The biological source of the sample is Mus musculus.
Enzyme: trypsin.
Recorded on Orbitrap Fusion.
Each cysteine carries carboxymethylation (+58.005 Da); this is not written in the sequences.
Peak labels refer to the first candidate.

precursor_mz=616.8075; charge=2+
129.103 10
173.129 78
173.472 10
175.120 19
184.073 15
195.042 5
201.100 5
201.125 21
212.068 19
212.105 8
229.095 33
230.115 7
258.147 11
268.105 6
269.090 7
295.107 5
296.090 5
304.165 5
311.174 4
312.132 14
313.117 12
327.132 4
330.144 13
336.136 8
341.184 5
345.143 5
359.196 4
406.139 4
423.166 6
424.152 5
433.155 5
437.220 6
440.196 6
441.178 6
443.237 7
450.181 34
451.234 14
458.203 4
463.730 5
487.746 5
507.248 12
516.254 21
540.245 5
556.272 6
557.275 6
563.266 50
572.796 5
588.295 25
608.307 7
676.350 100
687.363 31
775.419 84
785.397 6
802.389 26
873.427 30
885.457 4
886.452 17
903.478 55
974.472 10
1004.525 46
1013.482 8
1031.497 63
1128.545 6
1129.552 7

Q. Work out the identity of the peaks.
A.
ion	m/z
y1	175.120
y2	336.136
y3	450.181
y4	563.266
y5	676.350
y6	775.419
y7	903.478
y8	1004.525
b2	229.095
b3	330.144
b4	458.203
b5	557.275
y3-NH3	433.155
y7-NH3	886.452
b2-NH3	212.068
b3-H2O	312.132
b3-NH3	313.117
b4-H2O	440.196
b4-NH3	441.178
b5-NH3	540.245
a2	201.100
internal TQ-H2O	212.105
internal TQ	230.115

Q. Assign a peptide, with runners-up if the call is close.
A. NNTQVLINCR
Confidence: 99%

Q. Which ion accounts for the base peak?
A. That peak, m/z 676.350, is y5: the last 5 residues (LINCR), charge 1+.

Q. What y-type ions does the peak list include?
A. y1, y2, y3, y4, y5, y6, y7 and y8.